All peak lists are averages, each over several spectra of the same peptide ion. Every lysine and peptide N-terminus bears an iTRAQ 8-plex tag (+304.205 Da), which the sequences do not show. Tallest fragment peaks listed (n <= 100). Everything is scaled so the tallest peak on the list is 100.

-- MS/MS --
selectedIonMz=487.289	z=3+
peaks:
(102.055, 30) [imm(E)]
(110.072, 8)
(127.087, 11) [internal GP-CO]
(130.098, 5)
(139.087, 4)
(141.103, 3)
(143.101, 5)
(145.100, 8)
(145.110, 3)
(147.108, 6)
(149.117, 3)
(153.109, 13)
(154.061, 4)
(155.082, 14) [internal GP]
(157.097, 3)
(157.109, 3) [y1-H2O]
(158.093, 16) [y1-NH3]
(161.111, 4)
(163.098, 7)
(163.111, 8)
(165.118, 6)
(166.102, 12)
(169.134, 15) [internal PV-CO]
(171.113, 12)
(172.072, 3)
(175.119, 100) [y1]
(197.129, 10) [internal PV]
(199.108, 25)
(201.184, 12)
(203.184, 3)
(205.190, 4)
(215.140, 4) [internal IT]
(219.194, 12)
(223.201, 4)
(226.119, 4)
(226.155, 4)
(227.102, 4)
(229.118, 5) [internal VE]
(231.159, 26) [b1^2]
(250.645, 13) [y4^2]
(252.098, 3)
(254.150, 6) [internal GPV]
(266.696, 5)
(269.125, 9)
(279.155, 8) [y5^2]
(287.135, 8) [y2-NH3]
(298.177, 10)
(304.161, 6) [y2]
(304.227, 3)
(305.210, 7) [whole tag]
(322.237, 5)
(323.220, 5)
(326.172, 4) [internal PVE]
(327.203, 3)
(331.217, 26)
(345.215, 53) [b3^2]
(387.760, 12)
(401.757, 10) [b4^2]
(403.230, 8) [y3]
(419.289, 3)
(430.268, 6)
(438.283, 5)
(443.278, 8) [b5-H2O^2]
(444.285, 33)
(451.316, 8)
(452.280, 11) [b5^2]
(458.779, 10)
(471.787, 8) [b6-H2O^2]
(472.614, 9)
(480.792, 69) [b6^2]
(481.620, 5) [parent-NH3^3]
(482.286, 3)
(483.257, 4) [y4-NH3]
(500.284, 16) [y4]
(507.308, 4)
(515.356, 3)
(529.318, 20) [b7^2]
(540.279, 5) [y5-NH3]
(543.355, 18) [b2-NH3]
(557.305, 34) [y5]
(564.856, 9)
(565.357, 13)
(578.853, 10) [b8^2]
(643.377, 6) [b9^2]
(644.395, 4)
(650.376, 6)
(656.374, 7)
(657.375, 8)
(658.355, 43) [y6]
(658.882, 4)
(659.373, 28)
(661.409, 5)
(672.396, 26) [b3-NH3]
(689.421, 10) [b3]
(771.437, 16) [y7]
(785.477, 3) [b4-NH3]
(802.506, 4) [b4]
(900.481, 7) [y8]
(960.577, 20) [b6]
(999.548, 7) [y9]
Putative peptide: RVEITGPVER
Est. probability: 99%
Modified residues: only the fixed ones
Protein: Malate synthase A (aceB, P08997)
Order not fixed by the main ion series: none

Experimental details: The biological material was derived from Escherichia coli. Fragmentation used: HCD.